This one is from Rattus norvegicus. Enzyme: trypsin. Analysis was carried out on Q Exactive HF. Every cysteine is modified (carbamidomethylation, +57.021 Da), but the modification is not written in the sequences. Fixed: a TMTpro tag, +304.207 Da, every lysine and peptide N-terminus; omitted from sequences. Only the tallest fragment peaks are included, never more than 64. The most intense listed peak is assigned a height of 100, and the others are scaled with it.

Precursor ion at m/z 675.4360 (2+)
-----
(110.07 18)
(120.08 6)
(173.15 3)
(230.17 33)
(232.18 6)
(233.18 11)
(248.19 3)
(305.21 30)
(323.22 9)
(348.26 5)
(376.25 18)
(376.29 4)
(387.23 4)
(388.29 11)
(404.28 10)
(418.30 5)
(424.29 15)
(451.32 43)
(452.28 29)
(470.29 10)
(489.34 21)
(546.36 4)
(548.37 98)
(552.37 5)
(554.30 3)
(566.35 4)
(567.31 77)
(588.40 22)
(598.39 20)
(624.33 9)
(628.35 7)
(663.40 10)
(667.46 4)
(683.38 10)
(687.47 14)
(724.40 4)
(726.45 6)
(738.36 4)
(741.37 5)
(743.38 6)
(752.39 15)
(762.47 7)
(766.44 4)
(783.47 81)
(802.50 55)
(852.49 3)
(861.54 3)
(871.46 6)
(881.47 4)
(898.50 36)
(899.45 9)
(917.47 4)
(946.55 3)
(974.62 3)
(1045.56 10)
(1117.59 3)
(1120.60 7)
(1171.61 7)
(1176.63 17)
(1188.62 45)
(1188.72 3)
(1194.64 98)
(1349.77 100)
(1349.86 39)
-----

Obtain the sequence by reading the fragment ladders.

The 2+ precursor at m/z 675.4360 corresponds to a neutral mass of 1348.857 Da.

y ladder (C-terminus first), start = water + proton (19.018):
y1 451.32: +432.30 = K(+304.21)
y2 548.37: +97.05 = P
y3 663.40: +115.03 = D
y4 762.47: +99.07 = V
y5 861.54: +99.07 = V
y6 974.62: +113.08 = L/I
Taking the last y ion from MH+ leaves 375.24 = A with the terminal +304.21

b ions in order from the N-terminus, measured from a proton (1.007):
b1 376.25: +375.24 = A with the terminal +304.21
b2 489.34: +113.09 = L/I
b3 588.40: +99.06 = V
b4 687.47: +99.07 = V
b5 802.50: +115.03 = D
(MH+ - H2O) less the final b ion: 529.35 = maybe K(+304.21) + P; order not shown

The peptide in the match is ALVVDPK, at 1348.858 Da by calculation. The masses do not tell L from I, so that choice is not read from the ladders.

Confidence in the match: almost certain, 99%
Ions assigned: 451.32: y1, 548.37: y2, 663.40: y3, 762.47: y4, 861.54: y5, 974.62: y6, 376.25: b1, 489.34: b2, 588.40: b3, 687.47: b4, 802.50: b5, 348.26: a1, 1349.86: precursor, 305.21: intact tag